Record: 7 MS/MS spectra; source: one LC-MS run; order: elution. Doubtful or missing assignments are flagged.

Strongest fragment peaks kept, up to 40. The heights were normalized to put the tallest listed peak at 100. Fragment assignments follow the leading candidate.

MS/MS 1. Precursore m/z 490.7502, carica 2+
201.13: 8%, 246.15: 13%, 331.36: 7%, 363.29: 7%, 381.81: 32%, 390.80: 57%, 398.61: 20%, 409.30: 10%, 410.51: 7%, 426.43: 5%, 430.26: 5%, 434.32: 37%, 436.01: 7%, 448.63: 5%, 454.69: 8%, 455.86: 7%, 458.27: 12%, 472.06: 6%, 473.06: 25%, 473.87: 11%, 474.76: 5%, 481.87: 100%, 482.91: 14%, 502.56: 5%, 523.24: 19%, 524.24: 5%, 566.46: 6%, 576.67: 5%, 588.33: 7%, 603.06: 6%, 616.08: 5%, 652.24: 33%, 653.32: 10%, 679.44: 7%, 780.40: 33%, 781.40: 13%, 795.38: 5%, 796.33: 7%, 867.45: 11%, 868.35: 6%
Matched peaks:
b(2)	201.13
y(2)	246.15
y(6)-H2O++	381.81
y(6)++	390.80
y(3)	409.30
a(4)	430.26
y(7)++	434.32
b(4)	458.27
precursor-H2O++	481.87
y(4)	523.24
y(4) iso1	524.24
y(5)	652.24
y(5) iso1	653.32
y(6)	780.40
y(6) iso1	781.40
y(7)	867.45
y(7) iso1	868.35
Call: LSQENYAR, good, 95%
Theoretical neutral mass: 979.4723 Da
Bond coverage: 6 of 7
Residues the ladder does not order: A7-R8

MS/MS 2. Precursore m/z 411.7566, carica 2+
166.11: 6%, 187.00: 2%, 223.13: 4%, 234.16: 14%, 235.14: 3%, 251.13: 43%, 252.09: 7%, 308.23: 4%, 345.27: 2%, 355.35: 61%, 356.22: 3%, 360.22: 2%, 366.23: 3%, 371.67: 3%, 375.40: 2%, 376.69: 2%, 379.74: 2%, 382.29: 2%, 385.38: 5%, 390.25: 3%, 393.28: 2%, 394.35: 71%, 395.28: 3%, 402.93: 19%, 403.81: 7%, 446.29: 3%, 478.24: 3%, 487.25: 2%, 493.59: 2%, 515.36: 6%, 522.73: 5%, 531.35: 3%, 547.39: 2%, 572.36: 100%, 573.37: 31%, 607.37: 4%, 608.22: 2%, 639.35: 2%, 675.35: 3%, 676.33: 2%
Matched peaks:
a(2)	223.13
b(2)-NH3	234.16
b(2)	251.13
b(3)	308.23
y(3)	345.27
y(7)++	355.35
precursor-H2O++	402.93
b(5)	478.24
y(5)	515.36
y(6)	572.36
y(6) iso1	573.37
Call: IHGGILGR, fair, 70%

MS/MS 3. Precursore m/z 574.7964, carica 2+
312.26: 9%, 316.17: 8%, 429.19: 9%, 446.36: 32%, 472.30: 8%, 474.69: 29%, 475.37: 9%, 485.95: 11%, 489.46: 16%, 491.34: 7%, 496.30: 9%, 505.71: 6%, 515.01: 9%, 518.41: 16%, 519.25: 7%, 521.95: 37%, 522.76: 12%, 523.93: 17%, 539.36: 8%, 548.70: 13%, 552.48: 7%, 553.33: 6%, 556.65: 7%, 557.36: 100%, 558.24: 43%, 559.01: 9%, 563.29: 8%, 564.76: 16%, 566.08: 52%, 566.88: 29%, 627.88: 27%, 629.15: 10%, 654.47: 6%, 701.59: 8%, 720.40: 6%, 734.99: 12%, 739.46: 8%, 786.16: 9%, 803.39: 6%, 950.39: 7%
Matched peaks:
y(2)-NH3	316.17
y(3)-NH3	472.30
y(7)++	474.69
y(3)	489.46
precursor-H2O++	566.08
Call: SLTQDDRWK, speculative, 25%

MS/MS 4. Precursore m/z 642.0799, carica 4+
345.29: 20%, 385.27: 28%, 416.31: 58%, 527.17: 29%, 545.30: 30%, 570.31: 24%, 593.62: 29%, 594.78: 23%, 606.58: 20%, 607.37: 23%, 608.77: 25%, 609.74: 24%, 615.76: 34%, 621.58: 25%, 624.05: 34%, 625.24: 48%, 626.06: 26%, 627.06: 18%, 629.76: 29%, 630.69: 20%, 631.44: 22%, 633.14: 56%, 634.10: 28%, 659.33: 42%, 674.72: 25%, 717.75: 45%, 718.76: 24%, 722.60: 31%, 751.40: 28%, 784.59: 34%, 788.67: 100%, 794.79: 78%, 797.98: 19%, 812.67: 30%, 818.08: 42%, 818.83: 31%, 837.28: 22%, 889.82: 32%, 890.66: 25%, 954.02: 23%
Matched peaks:
y(3)	345.29
y(4)	416.31
y(5)	545.30
y(6)	659.33
y(22)+++	794.79
b(23)+++	797.98
y(23)+++	818.08
b(17)++	889.82
b(18)++	954.02
Call: IAEENAGHSAGREITLEQNEALGR, good, 90%
Theoretical neutral mass: 2564.2579 Da
Bond coverage: 8 of 23
Residues the ladder does not order: E3-E17, L22-G23

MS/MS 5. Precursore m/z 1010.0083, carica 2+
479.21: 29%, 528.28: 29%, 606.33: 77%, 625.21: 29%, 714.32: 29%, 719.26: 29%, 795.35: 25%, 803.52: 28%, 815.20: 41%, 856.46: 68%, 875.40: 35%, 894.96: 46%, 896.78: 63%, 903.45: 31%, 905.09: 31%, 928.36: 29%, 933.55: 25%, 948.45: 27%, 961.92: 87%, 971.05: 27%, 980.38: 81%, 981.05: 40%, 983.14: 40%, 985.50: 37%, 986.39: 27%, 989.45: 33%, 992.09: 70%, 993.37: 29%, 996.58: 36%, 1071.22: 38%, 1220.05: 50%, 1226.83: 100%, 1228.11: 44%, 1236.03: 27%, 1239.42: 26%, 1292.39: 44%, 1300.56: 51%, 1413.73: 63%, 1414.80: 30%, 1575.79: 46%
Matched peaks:
y(6)	606.33
y(13)++	714.32
y(7)	719.26
y(14)++	795.35
y(8)	856.46
y(9)	985.50
y(9) iso1	986.39
y(11)	1226.83
b(11)	1300.56
b(12)	1413.73
b(12) iso1	1414.80
Call: LTQSYAEIQEHLSEGASR, good, 90%
Theoretical neutral mass: 2017.9705 Da
Bond coverage: 7 of 17
Residues the ladder does not order: L1-S4, A6-E7, I8-Q9, S13-R18

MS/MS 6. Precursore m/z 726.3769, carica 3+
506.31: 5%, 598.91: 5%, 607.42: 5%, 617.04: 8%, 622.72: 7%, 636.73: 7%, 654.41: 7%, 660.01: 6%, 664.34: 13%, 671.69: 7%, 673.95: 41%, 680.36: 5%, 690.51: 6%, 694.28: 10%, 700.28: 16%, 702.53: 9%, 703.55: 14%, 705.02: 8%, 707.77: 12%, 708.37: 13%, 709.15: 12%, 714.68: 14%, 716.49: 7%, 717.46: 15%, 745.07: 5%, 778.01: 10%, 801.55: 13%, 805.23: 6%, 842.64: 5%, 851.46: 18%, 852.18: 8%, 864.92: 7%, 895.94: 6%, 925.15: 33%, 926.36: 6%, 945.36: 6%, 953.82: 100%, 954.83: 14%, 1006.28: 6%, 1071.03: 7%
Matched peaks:
y(16)+++	617.04
y(18)+++	673.95
b(7)	690.51
y(15)++	851.46
y(16)++	925.15
y(17)++	953.82
Call: ASIGFTLQDHSSDAMEVIKK, good, 85%
Theoretical neutral mass: 2176.0834 Da
Bond coverage: 5 of 19
Residues the ladder does not order: A1-S2, T6-L7, Q8-K20

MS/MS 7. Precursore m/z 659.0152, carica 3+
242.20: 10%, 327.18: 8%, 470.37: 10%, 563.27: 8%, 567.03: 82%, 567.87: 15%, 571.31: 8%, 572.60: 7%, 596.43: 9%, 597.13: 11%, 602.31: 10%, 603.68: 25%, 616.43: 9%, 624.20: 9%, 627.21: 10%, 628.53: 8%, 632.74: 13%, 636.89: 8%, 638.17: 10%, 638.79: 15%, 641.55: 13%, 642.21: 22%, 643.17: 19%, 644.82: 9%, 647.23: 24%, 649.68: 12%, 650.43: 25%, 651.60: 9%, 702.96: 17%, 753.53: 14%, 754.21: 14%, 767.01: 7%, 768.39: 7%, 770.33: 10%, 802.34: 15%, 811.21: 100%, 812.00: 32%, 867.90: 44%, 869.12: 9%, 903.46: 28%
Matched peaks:
b(3)	242.20
b(5)	470.37
b(12)++	563.27
b(6)	571.31
y(10)++	603.68
y(12)++	702.96
y(13)++ or b(8)-NH3	753.53
b(8)	770.33
y(14)++	811.21
y(15)++	867.90
Call: GLAIDTAQPAGEEFPRFR, good, 90%
Theoretical neutral mass: 1973.9959 Da
Bond coverage: 6 of 17
Residues the ladder does not order: G1-A3, A7-Q8, P9-E12, E13-R18

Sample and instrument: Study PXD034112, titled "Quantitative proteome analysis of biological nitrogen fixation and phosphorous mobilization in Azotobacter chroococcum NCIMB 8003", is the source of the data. Sample details: organism: Azotobacter chroococcum; strain: NCIMB 8003; material: cells. Peptides were generated by digestion with trypsin. Instrument = Orbitrap Fusion; fragmentation = CID. Fragment masses are of low resolution, good to about 0.5 m/z.